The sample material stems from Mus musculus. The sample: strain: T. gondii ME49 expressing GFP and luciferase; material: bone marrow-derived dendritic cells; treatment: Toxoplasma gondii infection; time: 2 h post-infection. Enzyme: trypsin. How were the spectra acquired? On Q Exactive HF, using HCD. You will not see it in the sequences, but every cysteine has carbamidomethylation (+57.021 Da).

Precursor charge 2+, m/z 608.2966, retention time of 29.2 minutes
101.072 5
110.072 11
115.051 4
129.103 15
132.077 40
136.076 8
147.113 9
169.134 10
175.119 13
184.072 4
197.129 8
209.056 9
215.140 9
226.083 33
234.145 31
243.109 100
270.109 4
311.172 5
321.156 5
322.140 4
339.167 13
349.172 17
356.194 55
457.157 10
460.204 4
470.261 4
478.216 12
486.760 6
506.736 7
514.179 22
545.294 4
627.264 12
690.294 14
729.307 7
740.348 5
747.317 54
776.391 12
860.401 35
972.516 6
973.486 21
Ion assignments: y1 at 147.113; y2 at 234.145; y3 at 349.172; y4 at 478.216; y6 at 690.294; y7 at 747.317; y8 at 860.401; y9 at 973.486; b2 at 243.109; b3 at 356.194; y1-H2O at 129.103; y4-H2O at 460.204; y7-H2O at 729.307; b2-NH3 at 226.083; b3-NH3 at 339.167; internal GPD at 270.109; internal PDEN[Deamidated] at 457.157; imm(Q) at 101.072
Proposed peptide: NQLLGPDEN[Deamidated]SK (prob. 99%)
Modified residues: deamidation on N9; Theoretical neutral mass: 1214.5779 Da; Error: +0.6 ppm; Matched intensity: 68%; Bonds covered: 8 of 10; Protein: Tyrosine-protein phosphatase non-receptor type 6 (Ptpn6, P29351); Taxon: Mus musculus; Observed mass: 1214.579 Da; Order not shown by the fragments: N1-Q2, P6-D7